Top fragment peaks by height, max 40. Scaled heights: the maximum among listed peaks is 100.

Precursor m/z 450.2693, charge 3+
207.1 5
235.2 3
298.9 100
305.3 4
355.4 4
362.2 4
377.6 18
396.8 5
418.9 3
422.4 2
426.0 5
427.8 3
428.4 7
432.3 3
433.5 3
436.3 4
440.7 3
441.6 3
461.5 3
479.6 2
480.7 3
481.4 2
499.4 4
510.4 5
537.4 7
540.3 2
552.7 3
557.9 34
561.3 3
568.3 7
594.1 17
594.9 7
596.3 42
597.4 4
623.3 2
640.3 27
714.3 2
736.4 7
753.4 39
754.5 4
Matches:
1. NVDIVVIPAGVPR (very high, 99%)
Modifications: none
Molecular formula: C61H105N17O17
Calculated mass: 1347.7874 Da
Precursor mass error: -1.0 ppm
Share of listed intensity explained: 60%
Bond coverage: 4 of 12
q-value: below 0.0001
Observed mass: 1347.786 Da
Order taken from the database: N1-V2, D3-V6, A9-R13
Peaks accounted for:
m/z 499.4: y5
m/z 596.3: y6
m/z 298.9: y6++
m/z 568.3: y11++
m/z 640.3: b6
m/z 753.4: b7
m/z 377.6: b7++
m/z 597.4: y6 isotope
m/z 754.5: b7 isotope

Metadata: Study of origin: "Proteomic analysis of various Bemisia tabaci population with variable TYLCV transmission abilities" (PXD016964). Sample source (organism): Bemisia tabaci. Experimental condition: material: whole adult insects; medium: cotton seedlings. The protein sample was treated with trypsin for digestion. The measurements were made on LTQ Orbitrap Velos. Fragments were measured at unit resolution, so match them within 0.5 m/z.